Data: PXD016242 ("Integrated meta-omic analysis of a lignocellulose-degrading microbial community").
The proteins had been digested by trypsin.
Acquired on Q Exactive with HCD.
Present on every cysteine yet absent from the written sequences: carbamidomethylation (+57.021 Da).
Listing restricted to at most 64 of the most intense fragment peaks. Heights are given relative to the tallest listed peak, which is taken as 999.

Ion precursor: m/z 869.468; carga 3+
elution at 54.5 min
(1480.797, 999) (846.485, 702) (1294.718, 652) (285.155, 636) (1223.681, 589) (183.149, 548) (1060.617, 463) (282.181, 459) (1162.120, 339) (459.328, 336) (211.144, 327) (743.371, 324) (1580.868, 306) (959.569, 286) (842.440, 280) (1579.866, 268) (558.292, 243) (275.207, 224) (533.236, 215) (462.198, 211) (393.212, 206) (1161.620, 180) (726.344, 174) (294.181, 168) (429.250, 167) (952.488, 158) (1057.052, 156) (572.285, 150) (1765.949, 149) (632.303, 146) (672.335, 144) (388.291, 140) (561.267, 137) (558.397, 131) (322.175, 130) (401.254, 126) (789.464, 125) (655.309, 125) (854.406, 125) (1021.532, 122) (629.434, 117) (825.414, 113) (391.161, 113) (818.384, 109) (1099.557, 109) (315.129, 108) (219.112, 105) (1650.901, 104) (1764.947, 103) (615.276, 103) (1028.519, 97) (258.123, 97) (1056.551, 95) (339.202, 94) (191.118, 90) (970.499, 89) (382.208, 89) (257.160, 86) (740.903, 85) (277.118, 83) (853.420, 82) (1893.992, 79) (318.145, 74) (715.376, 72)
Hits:
1) GVQPIAFENAVWAYTLGCAVALKK (confidence 99%)
Modified residues: only the fixed ones | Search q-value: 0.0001 | Protein match: GGGtGRT protein (Cthe_1767, A3DGA9) | Organism: Acetivibrio thermocellus | Measured neutral mass: 2605.382 Da
Fragment matches: 183.149 -> PI-CO internal, 191.118 -> AF-CO internal, 211.144 -> PI internal, 219.112 -> AF internal, 257.160 -> a3, 258.123 -> WA internal, 275.207 -> y2, 277.118 -> FE internal, 282.181 -> PIA internal, 285.155 -> b3, 315.129 -> ENA internal, 339.202 -> QPI internal, 382.208 -> b4, 388.291 -> y3, 391.161 -> FEN internal, 429.250 -> PIAF internal, 459.328 -> y4, 462.198 -> AFEN internal, 558.292 -> PIAFE internal, 558.397 -> y5, 629.434 -> y6, 672.335 -> PIAFEN internal, 740.903 -> y13 2+, 789.464 -> y7, 825.414 -> b8-NH3, 842.440 -> b8, 846.485 -> y8, 959.569 -> y9, 1056.551 -> y19 2+, 1057.052 -> y19 2+ M+1, 1060.617 -> y10, 1161.620 -> y21 2+, 1162.120 -> y21 2+ M+1, 1223.681 -> y11, 1294.718 -> y12, 1480.797 -> y13, 1579.866 -> y14, 1580.868 -> y14 M+1, 1650.901 -> y15, 1764.947 -> y16, 1765.949 -> y16 M+1, 1893.992 -> y17